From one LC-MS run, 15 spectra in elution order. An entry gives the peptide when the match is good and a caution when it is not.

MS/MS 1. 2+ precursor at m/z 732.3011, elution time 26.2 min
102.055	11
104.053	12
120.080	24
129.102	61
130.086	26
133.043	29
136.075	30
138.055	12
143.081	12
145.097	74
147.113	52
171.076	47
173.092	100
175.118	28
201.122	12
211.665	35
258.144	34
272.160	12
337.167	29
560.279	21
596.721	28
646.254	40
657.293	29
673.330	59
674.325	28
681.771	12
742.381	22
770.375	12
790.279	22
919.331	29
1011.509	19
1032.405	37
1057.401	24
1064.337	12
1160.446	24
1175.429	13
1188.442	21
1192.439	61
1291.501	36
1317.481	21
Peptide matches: none found

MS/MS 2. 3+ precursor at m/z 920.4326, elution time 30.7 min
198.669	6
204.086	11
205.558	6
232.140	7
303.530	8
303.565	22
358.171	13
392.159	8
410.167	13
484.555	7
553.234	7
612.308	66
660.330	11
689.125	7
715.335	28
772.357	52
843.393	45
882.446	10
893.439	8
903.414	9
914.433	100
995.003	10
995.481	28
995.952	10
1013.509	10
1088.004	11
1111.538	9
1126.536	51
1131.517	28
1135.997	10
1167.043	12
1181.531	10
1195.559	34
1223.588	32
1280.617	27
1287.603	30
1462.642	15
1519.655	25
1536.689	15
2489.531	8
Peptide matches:
1. QGPSGASGERGPP(+15.99)GPMGPP(+15.99)GLAGPP(+15.99)GESGR, 0.30
Matched peaks: y2 (232.140), y7 2+ (358.171), b5-NH3 (410.167), y13 2+ (612.308), y7 (715.335), y8 (772.357), y9 (843.393), parent-H2O 3+ (914.433), y21 2+ (995.003), y11-H2O (995.481), y11 (1013.509), y23 2+ (1088.004), y12 (1126.536), y24 2+ (1131.517), y25 2+ (1167.043), y26 2+ (1195.559), y13 (1223.588), y14 (1280.617), y28 2+ (1287.603), b16-NH3 (1462.642), b17-NH3 (1519.655), b17 (1536.689)

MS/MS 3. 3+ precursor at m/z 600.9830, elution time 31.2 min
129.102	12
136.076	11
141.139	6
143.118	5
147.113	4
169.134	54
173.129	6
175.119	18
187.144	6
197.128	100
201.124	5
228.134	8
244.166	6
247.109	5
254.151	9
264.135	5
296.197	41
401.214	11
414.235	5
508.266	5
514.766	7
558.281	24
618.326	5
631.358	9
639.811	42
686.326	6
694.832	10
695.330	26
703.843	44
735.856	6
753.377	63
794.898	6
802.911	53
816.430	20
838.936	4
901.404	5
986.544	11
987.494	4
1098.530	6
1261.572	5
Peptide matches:
1. (+26.02)-VAVVQYSGTGQQRPER, 0.80
Matched peaks: immonium Y (136.076), a2 (169.134), y1 (175.119), b2 (197.128), internal VQ (228.134), b3 (296.197), y3 (401.214), y9 2+ (514.766), y10 2+ (558.281), y11 2+ (639.811), y12-H2O 2+ (694.832), y12-NH3 2+ (695.330), y12 2+ (703.843), y13 2+ (753.377), y14 2+ (802.911), y10-NH3 (1098.530)

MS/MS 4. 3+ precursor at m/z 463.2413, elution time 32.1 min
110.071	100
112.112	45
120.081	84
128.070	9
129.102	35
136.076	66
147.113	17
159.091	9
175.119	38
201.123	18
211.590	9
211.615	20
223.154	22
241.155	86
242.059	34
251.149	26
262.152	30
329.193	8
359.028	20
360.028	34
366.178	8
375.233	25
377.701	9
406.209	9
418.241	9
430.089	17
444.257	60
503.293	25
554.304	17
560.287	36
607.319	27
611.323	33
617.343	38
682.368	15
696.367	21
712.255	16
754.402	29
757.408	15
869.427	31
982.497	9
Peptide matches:
1. (+26.02)-ELHLDHNQISR, 0.85
Modifications: an acetaldehyde adduct on the N-terminus; Precursor error: +1.2 ppm; From protein: Fibromodulin (FMOD, Q06828); Residues: 180-190
Matched peaks: immonium H (110.071), a1 (128.070), y1 (175.119), internal IS (201.123), a2 (241.155), b4-H2O 2+ (251.149), y2 (262.152), internal HLD (366.178), y3 (375.233), y6 2+ (377.701), b3 (406.209), y4 (503.293), y9 2+ (560.287), y5 (617.343), y6 (754.402), y7 (869.427), y8 (982.497)

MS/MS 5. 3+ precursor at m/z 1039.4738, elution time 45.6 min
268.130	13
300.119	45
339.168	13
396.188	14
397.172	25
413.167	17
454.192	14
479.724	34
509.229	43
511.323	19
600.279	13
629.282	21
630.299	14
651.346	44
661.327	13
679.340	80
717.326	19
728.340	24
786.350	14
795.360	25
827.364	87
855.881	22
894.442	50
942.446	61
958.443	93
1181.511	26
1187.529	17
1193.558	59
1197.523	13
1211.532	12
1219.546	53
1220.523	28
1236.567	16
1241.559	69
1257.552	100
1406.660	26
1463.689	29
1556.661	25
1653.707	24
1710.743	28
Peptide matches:
1. GLP(+15.99)GPP(+15.99)GAP(+15.99)GPQGFQGPP(+15.99)GEP(+15.99)GEP(+15.99)GASGPM(+15.99)GPR, 0.35
Matched peaks: internal P(+15.99)GP (268.130), internal P(+15.99)GE (300.119), internal PP(+15.99)GA (339.168), internal P(+15.99)GPQ (396.188), internal PP(+15.99)GE (397.172), internal P(+15.99)GEP(+15.99) (413.167), y10 2+ (479.724), internal P(+15.99)GPQGF (600.279), y13 2+ (629.282), y6 (630.299), a8 (651.346), b8-H2O (661.327), b8 (679.340), y7 (717.326), y17-CH4SO 2+ (795.360), y17 2+ (827.364), y18 2+ (855.881), y10-CH4SO (894.442), y10 (958.443), y25-CH4SO 2+ (1187.529), y13-CH4SO (1193.558), y25 2+ (1219.546), y13 (1257.552), b15 (1406.660), b16 (1463.689), y16 (1556.661), y17 (1653.707), y18 (1710.743)

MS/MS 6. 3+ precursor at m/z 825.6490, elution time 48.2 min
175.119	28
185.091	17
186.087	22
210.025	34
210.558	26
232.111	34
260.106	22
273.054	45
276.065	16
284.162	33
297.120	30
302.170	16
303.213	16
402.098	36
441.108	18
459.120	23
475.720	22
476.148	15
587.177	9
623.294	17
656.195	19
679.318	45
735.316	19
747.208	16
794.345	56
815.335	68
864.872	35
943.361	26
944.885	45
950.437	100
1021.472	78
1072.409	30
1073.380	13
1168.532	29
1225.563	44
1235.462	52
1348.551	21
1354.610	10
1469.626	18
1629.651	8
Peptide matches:
1. C(+39.99)EEGQC(+57.02)VC(+57.02)DEGFAGVDC(+57.02)SEKR, 0.75
Matched peaks: y1 (175.119), internal GQ (186.087), internal C(+57.02)V-CO (232.111), internal C(+57.02)V (260.106), b2 (273.054), internal C(+57.02)D (276.065), y2 (303.213), b3 (402.098), b4-H2O (441.108), b4 (459.120), y8 2+ (475.720), b5 (587.177), y5 (679.318), y13 2+ (735.316), b6 (747.208), y6 (794.345), y14 2+ (815.335), y15 2+ (864.872), y16 2+ (944.885), y8 (950.437), y9 (1021.472), y10 (1168.532), y11 (1225.563), y12 (1354.610), y13 (1469.626), y14 (1629.651)

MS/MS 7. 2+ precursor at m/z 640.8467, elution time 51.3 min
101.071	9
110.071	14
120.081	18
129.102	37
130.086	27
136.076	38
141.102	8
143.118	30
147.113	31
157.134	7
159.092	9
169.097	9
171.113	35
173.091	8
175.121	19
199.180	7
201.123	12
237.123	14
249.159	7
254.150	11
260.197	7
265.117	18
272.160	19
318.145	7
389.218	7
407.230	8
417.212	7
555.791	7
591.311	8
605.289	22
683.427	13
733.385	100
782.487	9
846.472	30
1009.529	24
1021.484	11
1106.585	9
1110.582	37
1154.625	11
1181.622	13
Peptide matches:
1. VATYLPAPEGLK + a sodium ion in place of a proton (+21.982 Da) (site open), 0.90
From protein: Tenascin (TNC, P24821); Residues: 708-719
Matched peaks: y1-H2O (129.102), y1-NH3 (130.086), immonium Y (136.076), internal PA-CO (141.102), a2 (143.118), y1 (147.113), internal PA (169.097), b2 (171.113), internal AT (173.091), internal TY-CO (237.123), b3-H2O (254.150), y2 (260.197), internal TY (265.117), b3 (272.160), b4-H2O (417.212), y10 2+ (555.791), y11 2+ (591.311), y7 (733.385), y8 (846.472), y9 (1009.529), b10 (1021.484), y10 (1110.582), y11 (1181.622)

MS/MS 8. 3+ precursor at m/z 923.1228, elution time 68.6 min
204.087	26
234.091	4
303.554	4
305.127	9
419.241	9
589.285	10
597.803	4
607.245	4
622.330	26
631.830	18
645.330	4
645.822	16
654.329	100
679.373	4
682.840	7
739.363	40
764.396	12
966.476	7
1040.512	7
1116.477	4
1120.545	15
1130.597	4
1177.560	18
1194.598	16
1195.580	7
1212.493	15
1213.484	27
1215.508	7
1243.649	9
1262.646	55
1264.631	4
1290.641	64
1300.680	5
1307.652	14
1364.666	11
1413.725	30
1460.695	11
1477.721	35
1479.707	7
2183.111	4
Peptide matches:
1. GPP(+15.99)GRP(+15.99)GLP(+15.99)GADGLP(+15.99)GP(+15.99)P(+15.99)GTMLM(+15.99)LPFR, 0.20
2. GPP(+15.99)GRP(+15.99)GLP(+15.99)GADGLP(+15.99)GP(+15.99)PGTM(+15.99)LM(+15.99)LPFR, 0.10
Same sequence; the site is what is uncertain.
Matched peaks (best match): y3 (419.241), b13 2+ (589.285), y10 2+ (597.803), y11-CH4SO 2+ (622.330), y11-H2O 2+ (645.330), b14 2+ (645.822), y11 2+ (654.329), y5 (679.373), y12 2+ (682.840), y13 2+ (739.363), b8 (764.396), b12 (1120.545), y10-CH4SO (1130.597), b13 (1177.560), y10 (1194.598), y11-CH4SO (1243.649), a14 (1262.646), b14 (1290.641), y12-CH4SO (1300.680), y11 (1307.652), y12 (1364.666), y13-CH4SO (1413.725), b16 (1460.695), y13 (1477.721)

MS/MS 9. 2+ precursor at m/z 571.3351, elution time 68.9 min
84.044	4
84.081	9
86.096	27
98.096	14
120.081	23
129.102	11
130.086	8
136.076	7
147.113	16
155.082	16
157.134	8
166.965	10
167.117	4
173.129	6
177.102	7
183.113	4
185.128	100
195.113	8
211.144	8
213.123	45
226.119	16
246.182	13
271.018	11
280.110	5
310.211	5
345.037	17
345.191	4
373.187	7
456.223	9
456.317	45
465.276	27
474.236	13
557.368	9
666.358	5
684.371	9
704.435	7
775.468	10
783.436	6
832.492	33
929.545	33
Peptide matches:
1. (+26.02)-VSPGAFTPLVK, 0.80
Matched peaks: immonium K-NH3 (84.081), immonium L/I (86.096), a1 (98.096), immonium F (120.081), y1-H2O (129.102), y1-NH3 (130.086), y1 (147.113), internal PG (155.082), a2 (185.128), b2-H2O (195.113), internal PL (211.144), b2 (213.123), internal PGA (226.119), y2 (246.182), internal PLV (310.211), internal PGAF (373.187), y4 (456.317), y9 2+ (465.276), internal PGAFT (474.236), y5 (557.368), y6 (704.435), y7 (775.468), y8 (832.492), y9 (929.545)

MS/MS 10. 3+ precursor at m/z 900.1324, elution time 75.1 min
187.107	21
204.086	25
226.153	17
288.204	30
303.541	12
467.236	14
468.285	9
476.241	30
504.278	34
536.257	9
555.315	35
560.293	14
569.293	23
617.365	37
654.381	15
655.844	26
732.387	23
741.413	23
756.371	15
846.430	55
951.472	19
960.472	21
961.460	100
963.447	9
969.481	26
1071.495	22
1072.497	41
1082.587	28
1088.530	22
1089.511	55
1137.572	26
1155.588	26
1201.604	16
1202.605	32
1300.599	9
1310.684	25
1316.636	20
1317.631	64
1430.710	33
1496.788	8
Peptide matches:
1. SVPKEISPDTTLLDLQN(+0.98)NDISELR, 0.95
Modifications: deamidation on N17; Precursor error: +1.7 ppm; From protein: Biglycan (BGN, P21810); Residues: 83-106
Matched peaks: b2 (187.107), internal PK (226.153), y2 (288.204), y4 (504.278), y9-H2O 2+ (536.257), internal PKEIS (555.315), b11-H2O 2+ (569.293), y5 (617.365), b6 (654.381), y6 (732.387), b7 (741.413), y7 (846.430), y8 (961.460), y9-H2O (1071.495), y9-NH3 (1072.497), y9 (1089.511), b11-H2O (1137.572), b11 (1155.588), y10 (1202.605), y11-NH3 (1300.599), y11 (1317.631), y12 (1430.710), b14 (1496.788)

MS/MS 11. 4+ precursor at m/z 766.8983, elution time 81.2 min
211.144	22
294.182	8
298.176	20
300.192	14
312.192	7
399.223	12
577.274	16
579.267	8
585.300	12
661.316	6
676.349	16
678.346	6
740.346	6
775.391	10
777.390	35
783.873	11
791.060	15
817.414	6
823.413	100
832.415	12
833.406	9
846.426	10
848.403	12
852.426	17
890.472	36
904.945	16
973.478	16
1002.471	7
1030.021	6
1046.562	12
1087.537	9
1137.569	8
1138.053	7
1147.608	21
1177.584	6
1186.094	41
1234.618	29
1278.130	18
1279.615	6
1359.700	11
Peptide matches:
1. VVTPLSPPTNLHLEANPDTGVLTVSWER + a sodium ion in place of a proton (+21.982 Da) (site open), 0.90
From protein: Fibronectin (FN1, P02751); Residues: 1170-1197
Matched peaks: internal PL (211.144), internal TPL-H2O (294.182), internal VTP (298.176), b3 (300.192), internal TPL (312.192), internal TPLS (399.223), y4 (577.274), y5 (676.349), y6 (777.390), y21 3+ (791.060), y22 3+ (823.413), y15 2+ (848.403), y23 3+ (852.426), y7 (890.472), y16 2+ (904.945), y17 2+ (973.478), y18 2+ (1030.021), y9 (1046.562), y20 2+ (1137.569), y10 (1147.608), y21-NH3 2+ (1177.584), y21 2+ (1186.094), y22 2+ (1234.618), y23 2+ (1278.130), y12 (1359.700)

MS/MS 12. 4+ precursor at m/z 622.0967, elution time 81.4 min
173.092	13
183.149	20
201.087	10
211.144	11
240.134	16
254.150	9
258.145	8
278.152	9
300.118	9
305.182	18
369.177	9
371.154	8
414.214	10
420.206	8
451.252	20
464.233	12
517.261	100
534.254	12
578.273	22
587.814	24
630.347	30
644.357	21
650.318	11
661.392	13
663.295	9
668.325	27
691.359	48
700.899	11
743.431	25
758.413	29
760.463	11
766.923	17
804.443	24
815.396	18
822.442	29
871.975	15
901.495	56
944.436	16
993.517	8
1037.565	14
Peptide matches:
1. KDIVTN(-17.03)NGVIHLIDQVLIPDSAK, 0.35
2. KDIVTNN(-17.03)GVIHLIDQVLIPDSAK, 0.35
Same sequence; the site is what is uncertain.
Matched peaks (best match): internal IP-CO (183.149), internal IP (211.144), internal PDS (300.118), y3 (305.182), internal PDSA (371.154), y4 (420.206), y5 (517.261), b11 2+ (587.814), y6 (630.347), b12 2+ (644.357), b13 2+ (700.899), y7 (743.431), b14 2+ (758.413), b15 2+ (822.442), b16 2+ (871.975), b10 (1037.565)

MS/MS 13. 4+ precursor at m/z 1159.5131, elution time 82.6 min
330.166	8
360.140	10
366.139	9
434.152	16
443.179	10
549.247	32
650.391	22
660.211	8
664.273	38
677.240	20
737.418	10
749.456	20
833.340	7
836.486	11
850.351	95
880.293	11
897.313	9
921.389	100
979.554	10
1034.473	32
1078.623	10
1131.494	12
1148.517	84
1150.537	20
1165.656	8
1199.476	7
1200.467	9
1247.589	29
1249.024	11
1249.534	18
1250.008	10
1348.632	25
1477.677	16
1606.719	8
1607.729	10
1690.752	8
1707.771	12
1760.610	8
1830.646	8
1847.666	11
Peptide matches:
1. C(+57.02)IC(+57.02)NEGYSGEDC(+57.02)SEVSPPKDLVVTEVTEETVNLAWDNEMR with an M+3 precursor, 0.90
Modifications: carbamidomethylation on C1, carbamidomethylation on C3 and carbamidomethylation on C12; From protein: Tenascin (TNC, P24821); Residues: 609-648
Matched peaks: internal VTE (330.166), internal TEE (360.140), b3 (434.152), y4 (549.247), internal PPKDLV (650.391), b5-NH3 (660.211), y5 (664.273), b5 (677.240), y6 (850.351), b7-NH3 (880.293), y7 (921.389), y8 (1034.473), y9-NH3 (1131.494), y9 (1148.517), b21 2+ (1199.476), y10 (1247.589), b22 2+ (1249.024), b22 2+ iso1 (1249.534), y11 (1348.632), y12 (1477.677), y13 (1606.719), y13 iso1 (1607.729), y14-NH3 (1690.752), y14 (1707.771), b15 (1760.610), b16-NH3 (1830.646), b16 (1847.666)

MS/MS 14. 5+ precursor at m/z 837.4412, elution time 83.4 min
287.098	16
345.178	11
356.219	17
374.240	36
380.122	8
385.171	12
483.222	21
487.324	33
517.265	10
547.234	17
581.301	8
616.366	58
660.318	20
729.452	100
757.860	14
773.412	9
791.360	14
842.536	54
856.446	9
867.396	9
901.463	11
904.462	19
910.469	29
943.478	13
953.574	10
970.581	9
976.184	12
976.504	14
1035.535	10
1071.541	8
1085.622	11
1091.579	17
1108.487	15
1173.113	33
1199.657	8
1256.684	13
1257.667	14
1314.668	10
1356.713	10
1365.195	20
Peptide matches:
1. SKESDIMTTN(+0.98)GVIHVVDKLLYPADTPVGNDQLLEILNK with an M+2 precursor, 0.90
Modifications: deamidation on N10; From protein: Periostin (POSTN, Q15063); Residues: 609-646
Matched peaks: internal GND (287.098), b3 (345.178), y6-H2O 2+ (356.219), y3 (374.240), internal PADT (385.171), internal PVGND (483.222), y4 (487.324), b5 (547.234), y5 (616.366), b6 (660.318), y6 (729.452), b14 2+ (757.860), b7 (791.360), y7 (842.536), b25 3+ (910.469), y8-NH3 (953.574), y8 (970.581), y9 (1085.622), b20 2+ (1091.579), b10 (1108.487), b21 2+ (1173.113), y10 (1199.657), y11 (1256.684), b24 2+ (1314.668), b25 2+ (1365.195)

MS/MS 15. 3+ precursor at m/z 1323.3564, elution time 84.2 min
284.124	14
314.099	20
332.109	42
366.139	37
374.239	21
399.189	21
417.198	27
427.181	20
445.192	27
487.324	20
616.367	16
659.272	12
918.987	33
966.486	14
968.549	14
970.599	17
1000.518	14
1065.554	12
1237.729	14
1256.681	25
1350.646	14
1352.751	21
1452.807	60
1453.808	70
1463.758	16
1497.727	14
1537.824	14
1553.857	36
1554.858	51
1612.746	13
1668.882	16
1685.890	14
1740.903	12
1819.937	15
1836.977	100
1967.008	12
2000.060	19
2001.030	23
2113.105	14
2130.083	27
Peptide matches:
1. ESDIMTTN(+0.98)GVIHVVDKLLYPADTPVGNDQLLEILNK with an M+2 precursor, 0.90
Modifications: deamidation on N8; From protein: Periostin (POSTN, Q15063); Residues: 611-646
Matched peaks: internal PAD (284.124), b3-H2O (314.099), b3 (332.109), y3 (374.239), a4 (417.198), b4-H2O (427.181), b4 (445.192), y4 (487.324), y5 (616.367), b6-H2O (659.272), y17 2+ (918.987), y8 (970.599), y18 2+ (1000.518), b19 2+ (1065.554), y11 (1256.681), y13 (1452.807), y13 iso1 (1453.808), b14 (1497.727), y14 (1553.857), y14 iso1 (1554.858), b15 (1612.746), y15 (1668.882), y17-NH3 (1819.937), y17 (1836.977), b18 (1967.008), y18 (2000.060), y19 (2113.105), b19 (2130.083)

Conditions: The specimen is from Homo sapiens. Human aortic valve leaflets from heart transplant donors (controls) and from patients with calcific aortic valve disease, the latter split into noncalcified and calcified regions, were profiled by extracellular matrix proteomics to study hyalectan remodelling. This dataset holds the guanidine hydrochloride (core matrisome) extracts. The sample: material: aortic valve leaflet; extract: 4 M guanidine hydrochloride extract (core matrisome), deglycosylated. The proteins had been digested by trypsin. Mass spectrometer Q Exactive HF, fragmentation HCD.